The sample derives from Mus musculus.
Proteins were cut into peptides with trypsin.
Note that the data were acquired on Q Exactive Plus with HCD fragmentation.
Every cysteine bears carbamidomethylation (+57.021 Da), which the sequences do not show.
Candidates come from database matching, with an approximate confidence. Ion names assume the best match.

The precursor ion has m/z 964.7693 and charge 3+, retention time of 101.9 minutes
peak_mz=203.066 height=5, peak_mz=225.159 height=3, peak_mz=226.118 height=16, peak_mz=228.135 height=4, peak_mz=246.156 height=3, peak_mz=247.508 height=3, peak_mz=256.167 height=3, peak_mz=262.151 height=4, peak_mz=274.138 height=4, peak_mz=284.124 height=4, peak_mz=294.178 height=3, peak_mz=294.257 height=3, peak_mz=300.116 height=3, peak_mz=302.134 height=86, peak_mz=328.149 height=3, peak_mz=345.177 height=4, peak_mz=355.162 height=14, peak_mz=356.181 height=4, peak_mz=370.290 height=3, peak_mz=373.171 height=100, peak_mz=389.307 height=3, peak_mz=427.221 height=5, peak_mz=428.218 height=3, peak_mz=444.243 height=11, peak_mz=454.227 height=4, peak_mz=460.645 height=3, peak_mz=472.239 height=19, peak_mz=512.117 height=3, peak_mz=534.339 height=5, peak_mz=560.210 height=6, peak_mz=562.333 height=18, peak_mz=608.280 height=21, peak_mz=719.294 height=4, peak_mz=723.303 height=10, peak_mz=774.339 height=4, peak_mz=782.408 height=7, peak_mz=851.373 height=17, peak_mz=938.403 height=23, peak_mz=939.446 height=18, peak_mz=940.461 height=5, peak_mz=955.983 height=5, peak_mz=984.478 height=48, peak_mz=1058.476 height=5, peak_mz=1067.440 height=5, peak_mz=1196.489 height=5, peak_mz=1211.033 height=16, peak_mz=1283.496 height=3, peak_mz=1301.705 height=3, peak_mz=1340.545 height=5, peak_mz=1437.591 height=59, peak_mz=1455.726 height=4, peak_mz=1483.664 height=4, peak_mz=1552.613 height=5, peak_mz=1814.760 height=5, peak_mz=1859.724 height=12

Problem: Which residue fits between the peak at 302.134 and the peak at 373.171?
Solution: Delta = 71.037; match: alanine (A) (residue mass 71.037).

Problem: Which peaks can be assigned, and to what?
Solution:
262.15  y2 +SR
608.28  y5 +CSV
723.30  y6 +D
851.37  y8 +GA
938.40  y9 +S
1067.44  y10 +E
1196.49  y11 +E
1283.50  y12 +S
1340.55  y13 +G
1437.59  y14 +P
719.29  y14++
1552.61  y15 +D
1859.72  y18 +GYS
1211.03  y23++
203.07  b2 +SD
302.13  b3 +V
373.17  b4 +A
472.24  b5 +V
1455.73  b14
284.12  b3-H2O
355.16  b4-H2O
454.23  b5-H2O
274.14  a3
345.18  a4
444.24  a5
300.12  int. SDP
562.33  int. PLTLH

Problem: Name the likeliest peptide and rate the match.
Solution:
#1 SDVAVPLTLHGYSDPGSEESGADCSVSR [almost certain]

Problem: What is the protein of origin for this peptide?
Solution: MAP6 domain-containing protein 1 (Map6d1, Q14BB9), residues 22 to 49.

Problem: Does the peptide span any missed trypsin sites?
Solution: There are none.

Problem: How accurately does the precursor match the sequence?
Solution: The deviation from the calculated m/z of 964.7699 is -0.6 ppm.